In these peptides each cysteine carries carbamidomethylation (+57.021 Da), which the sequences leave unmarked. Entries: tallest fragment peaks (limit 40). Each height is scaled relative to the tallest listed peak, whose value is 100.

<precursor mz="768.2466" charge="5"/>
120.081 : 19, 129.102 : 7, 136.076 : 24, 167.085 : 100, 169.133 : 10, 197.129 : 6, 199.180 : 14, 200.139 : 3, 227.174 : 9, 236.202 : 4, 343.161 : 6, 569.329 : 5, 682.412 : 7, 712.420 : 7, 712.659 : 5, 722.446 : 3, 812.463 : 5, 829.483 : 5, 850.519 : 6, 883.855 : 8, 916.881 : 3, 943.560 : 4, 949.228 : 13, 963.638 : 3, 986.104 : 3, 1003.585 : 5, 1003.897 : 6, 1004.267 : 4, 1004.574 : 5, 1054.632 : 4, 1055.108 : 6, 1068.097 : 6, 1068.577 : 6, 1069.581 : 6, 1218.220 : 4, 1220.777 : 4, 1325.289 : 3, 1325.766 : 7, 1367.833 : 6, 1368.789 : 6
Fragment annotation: 120.081: immonium F, 129.102: y1-H2O, 136.076: immonium Y, 169.133: internal PV-CO, 197.129: internal PV, 199.180: a2, 227.174: b2, 343.161: internal VEN, 569.329: b5, 682.412: b6, 722.446: y6, 812.463: y21³⁺, 829.483: b7, 883.855: y23³⁺, 916.881: y24³⁺, 949.228: y25³⁺, 963.638: y8, 986.104: y17²⁺, 1003.585: y26³⁺, 1054.632: y18²⁺, 1218.220: y21²⁺, 1220.777: y11, 1325.289: y23²⁺, 1367.833: y12
Leading candidate: IIVENLFYPVTLDVLHQIFSKFGTVLKIITFTK
Posterior probability: 0.90
Formula: C187H294N40O46
Monoisotopic mass: 3836.1896 Da
Precursor error: +1.8 ppm
Matched intensity: 49%
Backbone bonds with an ion: 14 of 32
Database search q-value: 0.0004
Protein: Polypyrimidine tract-binding protein 1 (PTBP1, P26599)
Protein's organism: Homo sapiens

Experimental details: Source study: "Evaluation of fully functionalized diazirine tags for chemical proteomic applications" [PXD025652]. Source organism: Homo sapiens. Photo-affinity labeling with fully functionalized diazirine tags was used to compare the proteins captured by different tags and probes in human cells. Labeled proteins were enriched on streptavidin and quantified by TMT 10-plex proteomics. The sample was digested using trypsin. Instrument = Orbitrap Fusion Lumos; fragmentation = HCD.